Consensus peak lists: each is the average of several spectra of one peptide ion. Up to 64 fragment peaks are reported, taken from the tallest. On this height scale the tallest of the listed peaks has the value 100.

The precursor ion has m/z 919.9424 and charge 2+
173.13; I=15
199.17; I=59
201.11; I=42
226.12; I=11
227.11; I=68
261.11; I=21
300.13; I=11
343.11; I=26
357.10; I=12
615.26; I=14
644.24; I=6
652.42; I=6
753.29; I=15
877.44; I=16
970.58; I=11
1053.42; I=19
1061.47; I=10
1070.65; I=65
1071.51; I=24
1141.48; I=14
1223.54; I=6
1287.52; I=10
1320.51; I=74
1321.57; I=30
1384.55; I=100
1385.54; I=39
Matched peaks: 261.11 y(2) +NK | 1053.42 y(9) | 1287.52 y(11) +M[Oxidation]S | 644.24 y(11)(2+) | 1384.55 y(12) +P | 227.11 b(2) +LI | 1321.57 b(11) | 357.10 y(3)-17 | 615.26 y(6)-17 | 199.17 a(2) | 1385.54 y(12) M+1
Possible peptides:
1. LIDIPM[Oxidation]SNC[Carbamidomethyl]FNSGINK [probable]
Calculated mass: 1837.8703 Da | Backbone bonds with an ion: 6 of 15 | Order not fixed by the main ion series: D3-I4, M6-S7, N8-N11, S12-I14, N15-K16

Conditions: Species sampled: Zea mays. The fragmentation method was HCD. Fragment masses are of low resolution, good to about 0.5 m/z.